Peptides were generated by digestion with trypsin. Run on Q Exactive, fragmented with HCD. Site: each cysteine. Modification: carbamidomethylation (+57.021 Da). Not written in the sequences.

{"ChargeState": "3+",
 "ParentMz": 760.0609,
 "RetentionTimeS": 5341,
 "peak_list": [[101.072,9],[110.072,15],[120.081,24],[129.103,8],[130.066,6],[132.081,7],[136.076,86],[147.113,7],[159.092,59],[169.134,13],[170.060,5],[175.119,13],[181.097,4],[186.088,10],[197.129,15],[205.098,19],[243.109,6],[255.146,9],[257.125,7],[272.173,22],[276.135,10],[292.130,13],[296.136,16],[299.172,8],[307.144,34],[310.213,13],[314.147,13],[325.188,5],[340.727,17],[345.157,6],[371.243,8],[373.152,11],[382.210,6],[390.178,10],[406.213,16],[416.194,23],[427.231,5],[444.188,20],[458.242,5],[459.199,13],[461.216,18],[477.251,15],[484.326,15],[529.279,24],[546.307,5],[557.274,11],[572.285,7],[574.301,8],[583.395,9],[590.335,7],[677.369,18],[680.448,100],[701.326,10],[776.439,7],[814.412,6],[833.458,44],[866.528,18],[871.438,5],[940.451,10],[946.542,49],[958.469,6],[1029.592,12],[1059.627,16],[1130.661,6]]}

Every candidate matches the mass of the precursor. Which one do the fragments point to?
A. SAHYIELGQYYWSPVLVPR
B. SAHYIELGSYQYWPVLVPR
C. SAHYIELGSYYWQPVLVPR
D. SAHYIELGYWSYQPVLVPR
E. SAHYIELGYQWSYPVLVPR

B fits best. b and y ions matched to peaks: 13 for A, 16 for B, 14 for C, 13 for D and 13 for E.

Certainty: secure
Fragment ions:
- 175.119: y1
- 272.173: y2
- 371.243: y3
- 484.326: y4
- 583.395: y5
- 680.448: y6
- 340.727: y6²⁺
- 866.528: y7
- 1029.592: y8
- 296.136: b3
- 459.199: b4
- 572.285: b5
- 701.326: b6
- 814.412: b7
- 871.438: b8
- 958.469: b9
- 255.146: y2-NH3
- 940.451: b9-H2O
- 169.134: int(PV-CO)
- 197.129: int(PV)
- 292.130: int(YQ)
- 310.213: int(PVL)
- 101.072: imm(Q)
- 110.072: imm(H)
- 136.076: imm(Y)
- 159.092: imm(W)
Likely co-fragmented peptide: FGANAILGVSLAVCK, charge 2, m/z 760.42; its peaks: y1 147.113, b2 205.098, b3 276.135, y2 307.144, b4 390.178, y3 406.213, b5 461.216, y4 477.251, b6 574.301, y5 590.335, y6 677.369, y7 776.439, y8 833.458, y9 946.542, y10 1059.627, y11 1130.661